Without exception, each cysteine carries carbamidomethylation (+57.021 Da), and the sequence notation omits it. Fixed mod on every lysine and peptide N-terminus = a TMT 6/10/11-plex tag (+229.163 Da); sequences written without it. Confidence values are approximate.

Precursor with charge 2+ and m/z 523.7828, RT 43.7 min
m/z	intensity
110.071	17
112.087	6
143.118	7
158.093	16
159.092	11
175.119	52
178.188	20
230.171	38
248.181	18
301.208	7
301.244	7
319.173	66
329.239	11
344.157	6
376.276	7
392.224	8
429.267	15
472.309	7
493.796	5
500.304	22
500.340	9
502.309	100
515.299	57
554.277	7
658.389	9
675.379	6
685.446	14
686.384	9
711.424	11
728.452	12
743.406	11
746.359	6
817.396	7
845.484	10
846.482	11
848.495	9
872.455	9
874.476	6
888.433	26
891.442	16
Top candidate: AQAWGER (99%)
Modified residues: only the fixed ones | Formula: C43[13C]4H72N13[15N]O13 | Monoisotopic mass: 1045.5508 Da | Error: +0.3 ppm | Explained intensity: 32% | Backbone bonds with an ion: 6 of 6 | Order taken from the database: none
Matched peaks:
175.119,y1
746.359,y6
301.208,b1
429.267,b2
500.304,b3
686.384,b4
743.406,b5
872.455,b6
158.093,y1-NH3
344.157,y3-NH3
472.309,a3
658.389,a4
112.087,imm(R-NH3)
159.092,imm(W)
230.171,intact tag

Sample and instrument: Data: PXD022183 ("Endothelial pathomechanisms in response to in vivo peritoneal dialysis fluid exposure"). Origin (species): Homo sapiens. Enzymatic digestion was performed using trypsin. Measured on Q Exactive (HCD).